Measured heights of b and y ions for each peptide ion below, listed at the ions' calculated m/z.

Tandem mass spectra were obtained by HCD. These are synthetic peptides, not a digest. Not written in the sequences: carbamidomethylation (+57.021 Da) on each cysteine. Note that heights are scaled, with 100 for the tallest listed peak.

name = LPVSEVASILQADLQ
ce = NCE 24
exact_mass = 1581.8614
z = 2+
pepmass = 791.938
#mz,I,Annotation
147.076,100,y1
446.225,32,y4
896.509,25,b9
260.160,17,y2
1137.651,17,b11
1009.593,16,b10
687.367,15,y6
696.393,14,b7
1208.688,14,b12
783.425,13,b8
1323.715,13,b13
375.187,12,y3
574.283,12,y5
211.144,8,b2

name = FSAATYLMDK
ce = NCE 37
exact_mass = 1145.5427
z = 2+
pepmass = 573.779
#mz,I,Annotation
393.180,100,y3
506.264,74,y4
262.140,71,y2
770.375,48,y6
235.108,46,b2
841.412,46,y7
912.450,46,y8
669.328,42,y5
999.482,39,y9
147.113,32,y1
306.145,8,b3

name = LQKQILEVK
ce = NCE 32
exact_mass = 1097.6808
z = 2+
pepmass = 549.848
#mz,I,Annotation
857.545,100,y7
147.113,59,y1
242.150,56,b2
246.181,50,y2
729.451,41,y6
429.276,23,y7(2+)
488.308,23,y4
601.392,21,y5
493.306,14,y8(2+)
498.303,14,b4
375.224,12,y3
853.514,9,b7
370.245,8,b3
611.388,6,b5
985.604,5,y8
724.472,4,b6
427.261,2,b7(2+)
952.583,2,b8

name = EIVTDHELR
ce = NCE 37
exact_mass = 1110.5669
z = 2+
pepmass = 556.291
#mz,I,Annotation
554.305,100,y4
770.379,94,y6
869.448,77,y7
243.134,41,b2
288.203,40,y2
669.331,37,y5
385.693,27,y6(2+)
175.119,25,y1
277.656,22,y4(2+)
435.227,20,y7(2+)
417.246,18,y3
335.169,11,y5(2+)
695.336,4,b6
342.202,2,b3
491.769,2,y8(2+)
982.532,2,y8

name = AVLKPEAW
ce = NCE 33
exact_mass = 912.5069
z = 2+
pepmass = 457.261
#mz,I,Annotation
502.230,100,y4
171.113,50,b2
205.097,34,y1
743.409,26,y6
630.325,23,y5
276.134,22,y2
638.387,7,b6
709.424,7,b7
284.197,5,b3
405.177,2,y3
842.477,2,y7
412.292,1,b4

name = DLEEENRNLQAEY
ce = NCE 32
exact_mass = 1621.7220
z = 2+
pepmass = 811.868
#mz,I,Annotation
229.118,100,b2
182.081,90,y1
1113.517,75,b9
1241.576,70,b10
1000.433,60,b8
358.161,39,b3
557.262,33,b9(2+)
1312.613,33,b11
886.390,27,b7
500.720,21,b8(2+)
1007.490,21,y8
1265.576,21,y10
311.124,19,y2
656.810,19,b11(2+)
1136.533,16,y9
382.161,15,y3
487.203,13,b4
621.291,10,b10(2+)
893.448,9,y7
1394.618,9,y11
1441.655,6,b12
443.699,4,b7(2+)
510.219,4,y4
616.246,4,b5
721.331,3,b12(2+)

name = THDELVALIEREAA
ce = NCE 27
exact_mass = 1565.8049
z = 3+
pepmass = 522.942
#mz,I,Annotation
688.362,100,y6
575.278,86,y5
766.373,77,b7
596.267,57,b5
695.336,49,b6
801.446,34,y7
872.484,32,y8
879.457,26,b8
703.867,18,b12(2+)
344.685,16,y6(2+)
383.690,16,b7(2+)
739.386,15,b13(2+)
446.236,14,y4
401.227,10,y7(2+)
483.183,10,b4
239.114,8,b2
348.172,7,b6(2+)
639.346,7,b11(2+)
161.092,6,y2
436.745,3,y8(2+)
440.232,3,b8(2+)

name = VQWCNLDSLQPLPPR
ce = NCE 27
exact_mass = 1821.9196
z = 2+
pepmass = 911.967
#mz,I,Annotation
369.224,100,y3
579.361,56,y5
228.134,27,b2
1022.563,27,y9
707.420,20,y6
907.536,17,y8
1249.690,16,y11
798.404,14,y13(2+)
1409.721,14,y12
1595.800,11,y13
414.214,8,b3
1135.647,8,y10
1244.573,8,b10
574.244,7,b4
801.371,7,b6
820.504,6,y7
272.172,5,y2
1116.514,5,b9
175.119,4,y1
916.398,4,b7
1454.710,4,b12
482.309,3,y4
1003.430,3,b8
688.287,2,b5

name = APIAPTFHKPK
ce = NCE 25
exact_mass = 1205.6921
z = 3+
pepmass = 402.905
#mz,I,Annotation
379.221,100,y6(2+)
427.748,38,y7(2+)
463.266,32,y8(2+)
519.808,21,y9(2+)
568.335,14,y10(2+)
854.488,9,y7
169.097,8,b2
282.181,6,b3
244.166,5,y2
509.319,4,y4
255.163,3,y4(2+)
372.261,3,y3
656.388,3,y5
925.525,3,y8
757.436,2,y6
353.218,1,b4

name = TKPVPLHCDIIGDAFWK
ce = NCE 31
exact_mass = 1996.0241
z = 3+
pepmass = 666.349
#mz,I,Annotation
786.387,100,y13(2+)
681.319,34,y11(2+)
884.448,33,y15(2+)
230.150,25,b2
333.192,19,y2
836.430,17,y7
723.346,16,y6
1224.572,16,y10
551.298,13,y4
147.113,12,y1
666.325,12,y5
1064.541,8,y9
1361.631,8,y11
480.261,7,y3
737.861,7,y12(2+)
835.922,7,y14(2+)
949.514,6,y8
1571.767,5,y13
933.497,4,b8
581.308,2,b10(2+)
1474.715,2,y12
524.766,1,b9(2+)

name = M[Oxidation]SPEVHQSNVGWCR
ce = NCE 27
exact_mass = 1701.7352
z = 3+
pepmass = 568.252
#mz,I,Annotation
734.841,100,y12(2+)
578.250,36,y4
235.075,22,b2
878.394,13,y7
778.357,12,y13(2+)
572.259,11,y9(2+)
621.793,10,y10(2+)
677.319,9,y5
1006.452,9,y8
791.362,6,y6
1143.511,6,y9
521.229,5,y3
686.315,5,y11(2+)
335.150,3,y2
563.253,3,b10(2+)
175.119,1,y1

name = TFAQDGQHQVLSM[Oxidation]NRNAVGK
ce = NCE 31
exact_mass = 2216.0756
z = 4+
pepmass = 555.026
#mz,I,Annotation
656.994,100,y18(3+)
249.123,36,b2
885.439,28,y16(2+)
204.134,21,y2
590.629,20,y16(3+)
552.286,17,y15(3+)
735.386,16,y13(2+)
633.315,14,y17(3+)
827.926,12,y15(2+)
147.113,10,y1
553.293,10,y10(2+)
706.017,9,y19(3+)
666.856,8,y12(2+)
602.827,7,y11(2+)
320.160,5,b3
496.751,5,y9(2+)
992.494,5,y9
490.593,3,y13(3+)
303.203,2,y3
949.469,2,y17(2+)
905.462,1,y8
1105.578,1,y10